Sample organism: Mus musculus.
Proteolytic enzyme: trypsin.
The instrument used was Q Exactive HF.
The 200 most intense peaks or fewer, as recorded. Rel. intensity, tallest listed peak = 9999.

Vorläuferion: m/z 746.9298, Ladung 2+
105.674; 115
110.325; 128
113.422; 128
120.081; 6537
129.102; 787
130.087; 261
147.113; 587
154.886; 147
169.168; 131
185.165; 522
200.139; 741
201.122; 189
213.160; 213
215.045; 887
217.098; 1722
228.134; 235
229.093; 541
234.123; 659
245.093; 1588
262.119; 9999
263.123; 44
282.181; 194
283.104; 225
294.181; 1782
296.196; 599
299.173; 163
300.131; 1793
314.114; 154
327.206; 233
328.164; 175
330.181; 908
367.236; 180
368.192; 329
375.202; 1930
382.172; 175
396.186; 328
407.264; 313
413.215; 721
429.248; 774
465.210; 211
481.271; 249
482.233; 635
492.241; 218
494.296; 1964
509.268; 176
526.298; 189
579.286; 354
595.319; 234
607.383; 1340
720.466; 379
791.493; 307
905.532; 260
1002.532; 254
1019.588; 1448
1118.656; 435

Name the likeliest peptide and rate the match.
FNLVNNALLSIFK - 0.99

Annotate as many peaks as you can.
147.113 [y1] | 294.181 [y2] | 407.264 [y3] | 494.296 [y4] | 607.383 [y5] | 720.466 [y6] | 1019.588 [y9] | 1118.656 [y10] | 262.119 [b2] | 375.202 [b3] | 129.102 [y1-H2O] | 130.087 [y1-NH3] | 245.093 [b2-NH3] | 234.123 [a2] | 185.165 [int(LV-CO)] | 200.139 [int(NL-CO)] | 201.122 [int(LS)] | 213.160 [int(LV)] | 228.134 [int(NL)] | 229.093 [int(NN)] | 299.173 [int(NAL)] | 300.131 [int(NNA)] | 413.215 [int(NNAL)] | 120.081 [F immonium] | 263.123 [b2 13C]

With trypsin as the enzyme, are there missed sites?
No site was missed.